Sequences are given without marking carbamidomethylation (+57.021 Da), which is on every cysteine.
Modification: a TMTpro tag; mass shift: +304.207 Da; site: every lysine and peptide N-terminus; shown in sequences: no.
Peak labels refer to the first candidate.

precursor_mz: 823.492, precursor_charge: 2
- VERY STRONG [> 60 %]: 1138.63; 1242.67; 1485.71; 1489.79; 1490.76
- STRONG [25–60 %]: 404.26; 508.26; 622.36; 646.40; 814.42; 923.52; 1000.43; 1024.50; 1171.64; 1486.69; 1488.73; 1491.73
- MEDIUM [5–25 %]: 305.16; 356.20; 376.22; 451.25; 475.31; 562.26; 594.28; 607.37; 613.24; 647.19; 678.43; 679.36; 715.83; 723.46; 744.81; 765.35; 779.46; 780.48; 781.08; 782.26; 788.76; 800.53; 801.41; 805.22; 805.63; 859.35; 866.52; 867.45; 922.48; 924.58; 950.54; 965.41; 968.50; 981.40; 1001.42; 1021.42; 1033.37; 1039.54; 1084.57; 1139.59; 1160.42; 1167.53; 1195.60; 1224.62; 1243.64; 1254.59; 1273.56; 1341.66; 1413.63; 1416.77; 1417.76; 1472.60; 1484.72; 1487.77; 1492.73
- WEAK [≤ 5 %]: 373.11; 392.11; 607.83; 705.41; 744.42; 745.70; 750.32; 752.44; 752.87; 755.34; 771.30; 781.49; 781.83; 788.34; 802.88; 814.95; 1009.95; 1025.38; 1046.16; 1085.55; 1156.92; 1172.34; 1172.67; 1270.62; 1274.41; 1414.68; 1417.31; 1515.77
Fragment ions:
y1: 451.25
y2: 508.26
y3: 607.37
y4: 678.43
y5: 779.46
y6: 866.52
y7: 923.52
y8: 1024.50
y9: 1171.64
y10: 1242.67
b1: 404.26
b2: 475.31
b3: 622.36
b4: 723.46
b5: 780.48
b6: 867.45
b7: 968.50
b8: 1039.54
b9: 1138.63
b10: 1195.60
y10-H2O: 1224.62
b4-H2O: 705.41
b7-H2O: 950.54
a1: 376.22
a3: 594.28
a5: 752.44
prec-H2O++: 814.42
y4 isotope: 679.36
y7 isotope: 924.58
y8 isotope: 1025.38
b9 isotope: 1139.59
y10 isotope: 1243.64
Rank 1: VAFTGSTAVGK, very strong
PTMs: only the fixed ones
Explained intensity: 42%
Bonds covered: 10 of 10
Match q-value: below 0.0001
Residues whose order the peaks leave open: none

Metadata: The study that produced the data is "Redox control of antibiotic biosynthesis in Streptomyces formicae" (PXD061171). The biological source of the sample is Streptomyces formicae. The sample: material: whole-cell biomass; medium: SFM agar; time: 5 days growth. The proteins underwent trypsin digestion. MS2 spectra: CID, acquired on Orbitrap Eclipse. Fragments were measured at unit resolution, so match them within 0.5 m/z.